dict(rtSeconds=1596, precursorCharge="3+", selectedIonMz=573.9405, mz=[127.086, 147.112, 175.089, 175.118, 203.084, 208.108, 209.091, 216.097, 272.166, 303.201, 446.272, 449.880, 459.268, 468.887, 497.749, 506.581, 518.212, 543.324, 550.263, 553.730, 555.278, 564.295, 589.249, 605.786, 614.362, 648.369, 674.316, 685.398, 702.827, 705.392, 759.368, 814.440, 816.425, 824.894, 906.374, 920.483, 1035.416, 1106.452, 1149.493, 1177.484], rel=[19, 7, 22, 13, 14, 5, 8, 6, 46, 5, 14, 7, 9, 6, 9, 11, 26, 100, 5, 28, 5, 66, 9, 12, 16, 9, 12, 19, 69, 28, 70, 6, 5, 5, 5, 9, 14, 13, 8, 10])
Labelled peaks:
* 175.118 = y1+ +R
* 446.272 = y4+ +GTI
* 543.324 = y5+ +P
* 272.166 = y5++
* 614.362 = y6+ +A
* 685.398 = y7+ +A
* 814.440 = y8+ +E
* 605.786 = y12++
* 674.316 = y13++ +H
* 702.827 = y14++ +G
* 468.887 = y14+++
* 759.368 = y15++ +I
* 506.581 = y15+++
* 824.894 = y16++ +M
* 550.263 = y16+++
* 203.084 = b2+ +AM
* 906.374 = b9+
* 1035.416 = b10+ +E
* 518.212 = b10++
* 1106.452 = b11+ +A
* 553.730 = b11++
* 1177.484 = b12+ +A
* 589.249 = b12++
* 175.089 = a2+
* 1149.493 = a12+
Putative IDs:
1. AMIGHTDSAEAAPGTIR plus a sodium ion in place of a proton (+21.982 Da), site not determined (0.90)
Observed mass: 1718.800 Da

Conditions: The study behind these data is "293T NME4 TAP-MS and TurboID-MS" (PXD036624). Taxon: Homo sapiens. The sample: strain: HEK293T; material: cells; treatment: bait: NME4. The enzyme used for digestion was trypsin. Acquisition details: instrument Q Exactive HF, fragmentation HCD.